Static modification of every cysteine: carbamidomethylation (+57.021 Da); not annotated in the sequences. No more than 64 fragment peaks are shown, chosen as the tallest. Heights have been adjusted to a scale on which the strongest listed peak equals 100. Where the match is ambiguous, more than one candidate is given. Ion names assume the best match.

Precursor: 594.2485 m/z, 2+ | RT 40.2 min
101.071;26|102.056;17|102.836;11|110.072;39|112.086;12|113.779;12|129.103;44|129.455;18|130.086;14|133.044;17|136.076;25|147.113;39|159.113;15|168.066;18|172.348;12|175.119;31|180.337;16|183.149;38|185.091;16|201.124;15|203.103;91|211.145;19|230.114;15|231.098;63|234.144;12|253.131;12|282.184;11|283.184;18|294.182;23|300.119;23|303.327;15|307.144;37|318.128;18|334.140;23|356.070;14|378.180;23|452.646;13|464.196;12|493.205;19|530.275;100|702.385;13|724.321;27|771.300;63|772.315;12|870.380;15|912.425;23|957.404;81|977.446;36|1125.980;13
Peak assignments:
147.113: y1+ +K
307.144: y2+ +C
378.180: y3+ +A
493.205: y4+ +D
771.300: y6+ +YD
870.380: y7+ +V
957.404: y8+ +S
231.098: b2+ +TE
318.128: b3+ +S
129.103: y1-H2O+
130.086: y1-NH3+
300.119: b3-H2O+
203.103: a2+
102.056: Imm-E
133.044: Imm-C(cam)
136.076: Imm-Y
Rank 1: TESVYDDACK [99%]
PTMs: only the fixed ones | Formula: C48H74N12O21S | Theoretical neutral mass: 1186.4812 Da | Bonds covered: 7 of 9 | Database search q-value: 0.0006 | Neutral mass: 1186.482 Da | Termini: one end was not made by the enzyme | Order not shown by the fragments: T1-E2, Y5-D6

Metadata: Enzyme: trypsin. The spectra were recorded with HCD fragmentation.